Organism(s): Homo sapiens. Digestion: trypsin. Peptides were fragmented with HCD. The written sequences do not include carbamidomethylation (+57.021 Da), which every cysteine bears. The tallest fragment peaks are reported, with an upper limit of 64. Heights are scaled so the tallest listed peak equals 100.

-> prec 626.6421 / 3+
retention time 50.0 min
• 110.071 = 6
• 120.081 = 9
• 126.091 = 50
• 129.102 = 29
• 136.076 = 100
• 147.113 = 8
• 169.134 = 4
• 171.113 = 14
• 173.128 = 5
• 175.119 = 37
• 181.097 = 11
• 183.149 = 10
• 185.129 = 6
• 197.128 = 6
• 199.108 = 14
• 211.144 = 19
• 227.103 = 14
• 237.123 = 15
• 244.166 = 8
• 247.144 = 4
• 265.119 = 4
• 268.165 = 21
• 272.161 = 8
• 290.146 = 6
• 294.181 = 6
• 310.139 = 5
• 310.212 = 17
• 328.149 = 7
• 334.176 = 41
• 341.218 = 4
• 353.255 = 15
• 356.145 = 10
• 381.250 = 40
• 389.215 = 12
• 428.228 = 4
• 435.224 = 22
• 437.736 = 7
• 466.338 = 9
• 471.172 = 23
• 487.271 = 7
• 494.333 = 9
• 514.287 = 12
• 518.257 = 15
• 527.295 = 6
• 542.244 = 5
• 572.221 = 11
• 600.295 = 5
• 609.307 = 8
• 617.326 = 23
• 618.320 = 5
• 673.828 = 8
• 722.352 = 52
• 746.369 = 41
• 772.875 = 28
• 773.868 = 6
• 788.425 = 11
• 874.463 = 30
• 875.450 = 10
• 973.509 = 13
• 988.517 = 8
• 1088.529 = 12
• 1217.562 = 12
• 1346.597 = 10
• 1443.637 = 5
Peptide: [Acetyl]-YKTPEEDVKEVEVDR
Probability: 98%
Modified residues: acetylation on the N-terminus | Theoretical neutral mass: 1876.9054 Da | Precursor error: -0.5 ppm | Intensity explained: 55% | Cleavages seen: 12 of 14 | Protein match: Collagen alpha-1(XII) chain (COL12A1, Q99715) | Location: 1600-1614 | Stretches of unproven order: Y1-K2, E6-D7
Ion assignments:
136.076,imm. Y
171.113,internal-TP-CO
175.119,y1
181.097,internal-TP-H2O
199.108,internal-TP
227.103,internal-PE
290.146,y2
310.139,internal-TPE-H2O
328.149,internal-TPE
334.176,b2
356.145,internal-PEE
389.215,y3
435.224,b3
437.736,y7++
471.172,internal-PEED
487.271,y8++
518.257,y4
600.295,y5-NH3
609.307,y10++
617.326,y5
673.828,y11++
722.352,y12++
746.369,y6
772.875,y13++
874.463,y7